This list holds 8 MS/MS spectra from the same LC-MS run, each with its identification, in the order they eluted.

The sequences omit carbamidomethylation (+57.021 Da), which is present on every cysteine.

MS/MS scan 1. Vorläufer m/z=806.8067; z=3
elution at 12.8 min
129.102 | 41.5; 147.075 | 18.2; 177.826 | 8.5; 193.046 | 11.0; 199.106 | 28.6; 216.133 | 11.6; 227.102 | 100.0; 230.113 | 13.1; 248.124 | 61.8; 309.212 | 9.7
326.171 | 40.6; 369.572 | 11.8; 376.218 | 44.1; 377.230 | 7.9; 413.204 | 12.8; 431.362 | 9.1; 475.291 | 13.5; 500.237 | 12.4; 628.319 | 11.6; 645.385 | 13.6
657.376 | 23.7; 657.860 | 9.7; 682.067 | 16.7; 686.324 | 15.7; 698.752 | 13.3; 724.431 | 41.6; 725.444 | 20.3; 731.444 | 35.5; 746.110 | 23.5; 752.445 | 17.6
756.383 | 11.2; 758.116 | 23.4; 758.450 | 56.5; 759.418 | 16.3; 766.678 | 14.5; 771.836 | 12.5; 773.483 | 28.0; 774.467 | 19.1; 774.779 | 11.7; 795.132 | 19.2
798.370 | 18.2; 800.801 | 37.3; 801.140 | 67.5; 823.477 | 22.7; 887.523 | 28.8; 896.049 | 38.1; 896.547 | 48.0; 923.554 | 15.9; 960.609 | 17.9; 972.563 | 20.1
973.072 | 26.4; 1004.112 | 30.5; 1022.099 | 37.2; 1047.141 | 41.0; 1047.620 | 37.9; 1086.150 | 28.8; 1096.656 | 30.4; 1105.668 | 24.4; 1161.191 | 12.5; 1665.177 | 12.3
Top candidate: PEVSSKGATISKKGFKKAVVKTQ [firm, 99%]
Assignments:
y(1)	147.075
a(2)	199.106
internal-SK	216.133
b(2)	227.102
y(2)-H2O	230.113
y(2)	248.124
b(3)	326.171
y(3)	376.218
b(4)	413.204
y(4)	475.291
b(5)	500.237
b(6)	628.319
y(6)	645.385
b(13)²⁺	657.376
y(21)³⁺	731.444
b(8)	756.383
b(15)²⁺	759.418
y(7)	773.483
prec-H2O³⁺	800.801
prec-NH3³⁺	801.140
b(16)²⁺	823.477
b(17)²⁺	887.523
y(17)²⁺	896.049
y(17)²⁺ isotope	896.547
b(19)²⁺	972.563
b(19)²⁺ isotope	973.072
b(20)²⁺	1022.099
y(20)²⁺	1047.141
b(21)²⁺	1086.150
y(21)²⁺	1096.656
y(10)	1105.668
y(22)²⁺	1161.191

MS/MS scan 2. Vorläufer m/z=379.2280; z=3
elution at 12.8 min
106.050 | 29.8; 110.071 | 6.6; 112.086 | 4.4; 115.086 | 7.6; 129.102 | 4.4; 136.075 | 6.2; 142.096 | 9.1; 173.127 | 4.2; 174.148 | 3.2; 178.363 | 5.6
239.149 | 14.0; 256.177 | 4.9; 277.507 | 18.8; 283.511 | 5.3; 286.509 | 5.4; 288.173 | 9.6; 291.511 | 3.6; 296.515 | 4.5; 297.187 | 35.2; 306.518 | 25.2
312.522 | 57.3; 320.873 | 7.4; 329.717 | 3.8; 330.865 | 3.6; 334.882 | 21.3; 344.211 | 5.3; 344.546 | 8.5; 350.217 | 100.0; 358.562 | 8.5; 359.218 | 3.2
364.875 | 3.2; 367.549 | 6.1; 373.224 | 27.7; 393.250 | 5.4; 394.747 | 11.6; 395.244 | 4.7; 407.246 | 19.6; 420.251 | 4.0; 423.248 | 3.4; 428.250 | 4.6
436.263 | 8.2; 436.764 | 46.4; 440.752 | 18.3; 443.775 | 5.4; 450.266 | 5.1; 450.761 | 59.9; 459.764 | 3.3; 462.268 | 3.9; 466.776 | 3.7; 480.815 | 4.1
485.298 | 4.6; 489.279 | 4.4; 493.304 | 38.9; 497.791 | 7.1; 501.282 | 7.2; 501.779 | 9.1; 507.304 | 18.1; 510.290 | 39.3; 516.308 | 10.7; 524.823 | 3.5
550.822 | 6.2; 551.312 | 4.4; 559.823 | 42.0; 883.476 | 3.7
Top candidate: VRYRVRSLS [firm, 99%]
Assignments:
y(1)	106.050
immonium R-NH3	112.086
immonium Y	136.075
b(2)-NH3	239.149
b(2)	256.177
b(4)²⁺	288.173
y(6)-H2O²⁺	350.217
y(6)²⁺	359.218
prec-H2O³⁺	373.224
b(6)-NH3²⁺	407.246
y(7)²⁺	440.752
b(7)-H2O²⁺	450.266
b(7)-NH3²⁺	450.761
y(4)	462.268
b(8)-NH3²⁺	507.304
y(8)-NH3²⁺	510.290

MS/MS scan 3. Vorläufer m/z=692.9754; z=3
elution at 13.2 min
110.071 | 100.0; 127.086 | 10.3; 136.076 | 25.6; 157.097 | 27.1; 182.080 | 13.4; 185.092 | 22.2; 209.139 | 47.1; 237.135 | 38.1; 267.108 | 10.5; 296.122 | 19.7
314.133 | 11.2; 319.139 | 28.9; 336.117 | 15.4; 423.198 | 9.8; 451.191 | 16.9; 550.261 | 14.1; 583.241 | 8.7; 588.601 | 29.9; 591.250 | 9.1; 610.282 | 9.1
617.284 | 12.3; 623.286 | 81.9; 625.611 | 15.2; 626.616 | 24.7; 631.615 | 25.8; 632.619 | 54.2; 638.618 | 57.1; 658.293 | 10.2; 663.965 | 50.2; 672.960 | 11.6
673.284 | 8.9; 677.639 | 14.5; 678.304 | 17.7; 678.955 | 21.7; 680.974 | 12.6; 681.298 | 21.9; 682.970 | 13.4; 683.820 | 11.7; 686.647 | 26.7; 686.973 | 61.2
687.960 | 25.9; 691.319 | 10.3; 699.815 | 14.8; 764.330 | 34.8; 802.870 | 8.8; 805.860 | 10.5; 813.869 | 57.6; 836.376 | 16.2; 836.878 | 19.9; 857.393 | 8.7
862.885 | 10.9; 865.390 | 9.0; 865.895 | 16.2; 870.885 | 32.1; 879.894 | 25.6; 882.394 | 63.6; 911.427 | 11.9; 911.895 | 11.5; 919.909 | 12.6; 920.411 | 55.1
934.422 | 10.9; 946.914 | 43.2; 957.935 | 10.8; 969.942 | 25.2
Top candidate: SPEHVEVYERTHGQSHY and a sodium ion in place of a proton (+21.982 Da), position not fixed by the fragments [good, 90%]
Assignments:
immonium H	110.071
immonium Y	136.076
a(2)	157.097
y(1)	182.080
b(2)	185.092
internal-HV-CO	209.139
internal-HV	237.135
internal-EH	267.108
b(3)-H2O	296.122
b(3)	314.133
y(2)	319.139
a(4)	423.198
b(4)	451.191
b(5)	550.261
y(14)³⁺	588.601
y(5)	591.250
y(15)³⁺	631.615
y(16)³⁺	663.965
prec-H2O³⁺	686.973
y(11)²⁺	699.815
y(12)²⁺	764.330
y(13)²⁺	813.869
b(14)²⁺	836.376
b(14)²⁺ isotope	836.878
b(15)-H2O²⁺	870.885
b(15)²⁺	879.894
y(14)²⁺	882.394
y(15)²⁺	946.914

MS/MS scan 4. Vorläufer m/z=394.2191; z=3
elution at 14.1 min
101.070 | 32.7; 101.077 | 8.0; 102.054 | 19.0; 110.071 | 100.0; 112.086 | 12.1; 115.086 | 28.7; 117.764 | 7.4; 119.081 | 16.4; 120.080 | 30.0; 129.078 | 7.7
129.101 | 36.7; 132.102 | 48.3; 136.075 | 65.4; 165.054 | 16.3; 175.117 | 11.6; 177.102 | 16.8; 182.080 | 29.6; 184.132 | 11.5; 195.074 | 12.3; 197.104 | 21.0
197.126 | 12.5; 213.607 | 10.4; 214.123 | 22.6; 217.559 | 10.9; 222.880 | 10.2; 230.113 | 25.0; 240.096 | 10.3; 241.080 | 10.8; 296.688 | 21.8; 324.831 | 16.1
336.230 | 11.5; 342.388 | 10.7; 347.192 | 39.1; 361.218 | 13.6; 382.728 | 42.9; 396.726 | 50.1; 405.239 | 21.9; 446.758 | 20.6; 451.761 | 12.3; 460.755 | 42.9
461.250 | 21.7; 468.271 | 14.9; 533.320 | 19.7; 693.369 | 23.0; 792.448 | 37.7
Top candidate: TQLRHGVQEL [firm, 99%]
Assignments:
immonium Q	101.070
immonium E	102.054
immonium H	110.071
immonium R-NH3	112.086
y(1)	132.102
b(2)	230.113
b(6)²⁺	347.192
b(7)²⁺	396.726
b(8)²⁺	460.755
b(7)	792.448

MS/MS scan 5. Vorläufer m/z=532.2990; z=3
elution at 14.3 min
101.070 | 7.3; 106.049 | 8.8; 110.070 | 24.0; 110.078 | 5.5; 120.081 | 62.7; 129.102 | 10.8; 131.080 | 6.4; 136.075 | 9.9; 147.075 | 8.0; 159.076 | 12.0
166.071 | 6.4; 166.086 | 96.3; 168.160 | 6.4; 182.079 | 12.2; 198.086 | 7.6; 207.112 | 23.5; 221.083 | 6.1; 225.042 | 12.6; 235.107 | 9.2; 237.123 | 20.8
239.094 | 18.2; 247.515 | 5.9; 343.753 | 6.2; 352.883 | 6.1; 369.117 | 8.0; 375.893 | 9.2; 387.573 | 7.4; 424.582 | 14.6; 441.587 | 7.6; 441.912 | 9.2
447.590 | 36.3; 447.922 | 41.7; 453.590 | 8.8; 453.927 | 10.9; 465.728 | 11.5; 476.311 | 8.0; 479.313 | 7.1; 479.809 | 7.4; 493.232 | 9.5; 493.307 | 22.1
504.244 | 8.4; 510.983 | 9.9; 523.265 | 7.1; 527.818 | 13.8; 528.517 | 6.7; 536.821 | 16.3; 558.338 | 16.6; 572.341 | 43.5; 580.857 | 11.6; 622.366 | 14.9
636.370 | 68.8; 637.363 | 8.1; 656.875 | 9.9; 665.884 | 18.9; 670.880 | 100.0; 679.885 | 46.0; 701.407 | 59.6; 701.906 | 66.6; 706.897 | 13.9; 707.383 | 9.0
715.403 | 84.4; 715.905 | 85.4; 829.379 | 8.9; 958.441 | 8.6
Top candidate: RGKPRPPPVSAQSAF [good, 90%]
Assignments:
immonium Q	101.070
immonium F	120.081
internal-SA-CO	131.080
internal-SA	159.076
y(1)	166.086
y(2)	237.123
b(9)²⁺	493.307
b(10)-H2O²⁺	527.818
b(10)²⁺	536.821
b(11)²⁺	572.341
b(12)²⁺	636.370
b(13)-H2O²⁺	670.880
b(13)²⁺	679.885
b(14)-NH3²⁺	706.897
b(14)²⁺	715.403
b(14)²⁺ isotope	715.905

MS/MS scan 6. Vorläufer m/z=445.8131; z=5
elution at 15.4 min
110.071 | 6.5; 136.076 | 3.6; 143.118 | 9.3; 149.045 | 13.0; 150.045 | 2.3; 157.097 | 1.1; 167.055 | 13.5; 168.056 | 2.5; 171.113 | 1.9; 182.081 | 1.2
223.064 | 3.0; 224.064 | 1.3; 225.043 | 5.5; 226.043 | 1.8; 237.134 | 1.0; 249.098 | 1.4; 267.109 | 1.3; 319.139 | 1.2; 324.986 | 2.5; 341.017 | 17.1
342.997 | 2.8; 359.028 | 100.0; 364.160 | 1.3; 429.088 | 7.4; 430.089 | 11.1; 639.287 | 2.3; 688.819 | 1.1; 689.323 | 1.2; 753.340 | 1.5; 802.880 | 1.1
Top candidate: GLSPEHVEVYERTHGQSHY [good, 90%]
Assignments:
immonium H	110.071
immonium Y	136.076
a(2)	143.118
b(2)	171.113
y(1)	182.081
y(2)	319.139
y(10)²⁺	639.287
y(11)²⁺	688.819
y(11)²⁺ isotope	689.323
y(12)²⁺	753.340
y(13)²⁺	802.880

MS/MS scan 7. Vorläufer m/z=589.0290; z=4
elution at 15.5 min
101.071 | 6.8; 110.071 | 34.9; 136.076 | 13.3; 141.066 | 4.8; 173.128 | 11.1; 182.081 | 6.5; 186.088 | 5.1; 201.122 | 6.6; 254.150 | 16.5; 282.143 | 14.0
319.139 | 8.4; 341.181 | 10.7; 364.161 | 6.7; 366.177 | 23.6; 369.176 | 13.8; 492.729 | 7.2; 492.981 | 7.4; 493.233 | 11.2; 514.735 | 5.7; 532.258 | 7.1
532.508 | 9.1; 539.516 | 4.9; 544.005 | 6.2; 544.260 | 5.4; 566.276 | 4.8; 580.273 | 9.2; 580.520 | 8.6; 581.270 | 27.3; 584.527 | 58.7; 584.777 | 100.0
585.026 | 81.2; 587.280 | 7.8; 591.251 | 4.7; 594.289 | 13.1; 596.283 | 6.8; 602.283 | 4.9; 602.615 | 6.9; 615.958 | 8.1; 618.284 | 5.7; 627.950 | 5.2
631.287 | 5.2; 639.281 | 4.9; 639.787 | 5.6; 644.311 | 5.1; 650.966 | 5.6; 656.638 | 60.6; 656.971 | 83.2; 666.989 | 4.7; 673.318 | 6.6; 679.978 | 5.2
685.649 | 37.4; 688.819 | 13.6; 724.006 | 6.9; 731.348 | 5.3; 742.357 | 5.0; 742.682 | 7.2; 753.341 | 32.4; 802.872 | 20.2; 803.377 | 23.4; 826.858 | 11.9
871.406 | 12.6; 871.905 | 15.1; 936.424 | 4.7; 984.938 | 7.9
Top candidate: QGLSPEHVEVYERTHGQSHY [firm, 99%]
Assignments:
a(1)	101.071
immonium H	110.071
immonium Y	136.076
internal-LS-CO	173.128
y(1)	182.081
b(2)	186.088
internal-LS	201.122
b(3)-NH3	282.143
y(2)	319.139
internal-PEH	364.161
b(7)-H2O²⁺	366.177
b(4)-NH3	369.176
y(8)²⁺	493.233
y(14)³⁺	581.270
prec-H2O⁴⁺	584.527
prec-NH3⁴⁺	584.777
prec-NH3⁴⁺ isotope	585.026
y(5)	591.251
b(6)-H2O	594.289
y(10)²⁺	639.281
y(10)²⁺ isotope	639.787
y(16)³⁺	656.638
y(16)³⁺ isotope	656.971
y(17)³⁺	685.649
y(11)²⁺	688.819
b(7)-H2O	731.348
y(19)³⁺	742.357
y(12)²⁺	753.341
y(13)²⁺	802.872
y(13)²⁺ isotope	803.377
y(14)²⁺	871.406
y(14)²⁺ isotope	871.905

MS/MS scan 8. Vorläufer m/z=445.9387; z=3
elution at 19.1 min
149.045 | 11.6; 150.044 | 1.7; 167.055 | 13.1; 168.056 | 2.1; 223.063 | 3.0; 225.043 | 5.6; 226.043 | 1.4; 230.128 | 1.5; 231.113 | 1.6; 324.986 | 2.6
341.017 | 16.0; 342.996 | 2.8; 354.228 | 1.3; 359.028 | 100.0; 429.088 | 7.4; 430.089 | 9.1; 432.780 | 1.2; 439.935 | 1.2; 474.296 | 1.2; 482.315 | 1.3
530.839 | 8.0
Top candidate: QFPVGRIHRLL [good, 90%]
Assignments:
y(9)³⁺	354.228
y(7)²⁺	432.780
prec-H2O³⁺	439.935
y(8)²⁺	482.315
y(9)²⁺	530.839

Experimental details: The origin of the sample is Homo sapiens. The sample: material: sperm; extract: acid-extracted protamines, gel bands of protamine 1 and 2. enzyme=chymotrypsin. The spectra were recorded on Orbitrap Fusion Lumos.